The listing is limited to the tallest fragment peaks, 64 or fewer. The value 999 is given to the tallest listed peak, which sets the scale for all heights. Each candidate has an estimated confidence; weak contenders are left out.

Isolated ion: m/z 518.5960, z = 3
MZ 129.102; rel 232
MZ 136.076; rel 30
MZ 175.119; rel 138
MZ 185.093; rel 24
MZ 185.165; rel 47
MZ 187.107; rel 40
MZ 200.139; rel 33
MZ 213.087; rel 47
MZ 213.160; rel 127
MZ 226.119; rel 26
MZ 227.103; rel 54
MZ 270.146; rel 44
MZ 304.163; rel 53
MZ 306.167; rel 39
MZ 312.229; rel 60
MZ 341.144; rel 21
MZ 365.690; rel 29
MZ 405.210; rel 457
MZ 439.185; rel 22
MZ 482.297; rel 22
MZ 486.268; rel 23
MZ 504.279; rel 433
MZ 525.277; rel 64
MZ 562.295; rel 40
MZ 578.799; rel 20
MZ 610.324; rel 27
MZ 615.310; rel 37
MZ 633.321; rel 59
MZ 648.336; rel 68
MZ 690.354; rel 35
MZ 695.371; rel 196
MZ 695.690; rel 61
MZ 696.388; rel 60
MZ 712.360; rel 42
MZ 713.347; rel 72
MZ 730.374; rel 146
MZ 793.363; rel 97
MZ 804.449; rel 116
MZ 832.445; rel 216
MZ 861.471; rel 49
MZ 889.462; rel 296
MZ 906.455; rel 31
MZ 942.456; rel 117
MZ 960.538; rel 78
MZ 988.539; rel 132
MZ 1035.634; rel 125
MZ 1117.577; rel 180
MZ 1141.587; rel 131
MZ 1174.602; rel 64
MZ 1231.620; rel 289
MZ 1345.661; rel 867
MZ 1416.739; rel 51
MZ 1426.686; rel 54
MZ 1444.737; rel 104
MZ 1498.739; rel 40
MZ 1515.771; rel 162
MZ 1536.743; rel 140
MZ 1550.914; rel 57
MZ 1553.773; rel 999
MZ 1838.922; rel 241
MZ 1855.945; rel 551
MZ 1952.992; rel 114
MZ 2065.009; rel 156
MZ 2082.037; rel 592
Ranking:
1. KNYELLCGDNTRK (90%)
PTMs: none
Molecular formula: C65H108N20O22S
Calculated monoisotopic mass: 1552.7668 Da
Cleavages seen: 4 of 12
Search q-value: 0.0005
Observed mass: 1552.766 Da
Ion assignments: 129.102 [y1-18], 136.076 [immonium Y], 226.119 [b2-17], 648.336 [b5], 690.354 [y6], 713.347 [y12^2], 793.363 [y7], 906.455 [y8], 1553.773 [precursor]

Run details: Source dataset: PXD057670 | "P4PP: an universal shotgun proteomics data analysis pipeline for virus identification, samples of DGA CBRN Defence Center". The sample: strain: Vero; material: cell culture supernatant; extract: SP3 bead-based trypsin digest. The proteins underwent trypsin digestion. MS/MS acquired on Q Exactive.